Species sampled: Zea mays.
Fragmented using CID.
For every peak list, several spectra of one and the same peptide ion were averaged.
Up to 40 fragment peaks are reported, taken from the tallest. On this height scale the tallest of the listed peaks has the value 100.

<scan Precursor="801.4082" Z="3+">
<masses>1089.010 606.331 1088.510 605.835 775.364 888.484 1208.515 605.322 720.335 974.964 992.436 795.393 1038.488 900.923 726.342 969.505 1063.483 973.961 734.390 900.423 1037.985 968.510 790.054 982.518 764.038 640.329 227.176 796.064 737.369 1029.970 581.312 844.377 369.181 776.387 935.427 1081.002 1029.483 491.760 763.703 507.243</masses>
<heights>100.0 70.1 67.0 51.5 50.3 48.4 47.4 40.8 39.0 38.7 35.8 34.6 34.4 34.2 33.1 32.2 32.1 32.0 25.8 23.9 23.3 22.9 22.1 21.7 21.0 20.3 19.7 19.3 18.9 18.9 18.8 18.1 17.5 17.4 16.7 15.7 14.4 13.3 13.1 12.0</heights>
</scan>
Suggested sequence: LLTQFLEHLVSEGSQDVHVHN (99%)
Modifications: none; Chemical formula: C106H164N30O34; Calculated mass: 2401.2026 Da; Share of listed intensity explained: 56%; Backbone bonds with an ion: 12 of 20; Order taken from the database: L6-H8, L9-V10, S11-E12, S14-Q15, V17-H18, V19-N21
Annotated peaks: 1089.010 [y19 2+ M+1] | 1088.510 [y19 2+] | 1208.515 [y11] | 605.322 [y5] | 720.335 [y6] | 992.436 [y9] | 795.393 [precursor-H2O 3+] | 1038.488 [y18 2+ M+1] | 900.923 [y16 2+ M+1] | 973.961 [y17 2+] | 734.390 [b13 2+] | 900.423 [y16 2+] | 1037.985 [y18 2+] | 982.518 [b8] | 764.038 [y20 3+ M+1] | 227.176 [b2] | 1029.970 [y18-NH3 2+ M+1] | 369.181 [y3] | 935.427 [y8] | 1029.483 [y18-NH3 2+] | 491.760 [b8 2+] | 763.703 [y20 3+]